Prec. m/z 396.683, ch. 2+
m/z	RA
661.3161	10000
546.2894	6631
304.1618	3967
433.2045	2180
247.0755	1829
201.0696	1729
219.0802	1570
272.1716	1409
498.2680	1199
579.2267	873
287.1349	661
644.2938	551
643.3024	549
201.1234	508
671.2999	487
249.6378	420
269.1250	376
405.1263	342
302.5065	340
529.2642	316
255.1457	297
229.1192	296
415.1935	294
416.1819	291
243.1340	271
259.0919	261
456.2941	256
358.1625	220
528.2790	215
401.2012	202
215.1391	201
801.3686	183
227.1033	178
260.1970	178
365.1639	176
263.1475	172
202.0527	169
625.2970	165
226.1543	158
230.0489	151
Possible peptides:
1. MDLNGDK (highly likely)
Modifications: none | Matched intensity: 63% | Backbone bonds with an ion: 3 of 6 | From protein: Reticulocalbin-2 (RCN2, Q14257) | Peptide ends: one end was not made by the enzyme
Marked peaks: y4 433.2045, y5 546.2894, y6 661.3161, b2 247.0755, y4-H2O 415.1935, y4-NH3 416.1819, y5-H2O 528.2790, y5-NH3 529.2642, y6-H2O 643.3024, y6-NH3 644.2938, a2 219.0802, internal-DL-CO 201.1234, internal-DL 229.1192

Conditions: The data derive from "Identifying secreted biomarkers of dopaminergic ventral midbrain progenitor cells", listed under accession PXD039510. The sample under study is from Homo sapiens. Sample conditions: method: label-free LC-MS/MS, Q Exactive HF-X. Digested with trypsin. Acquired with HCD fragmentation.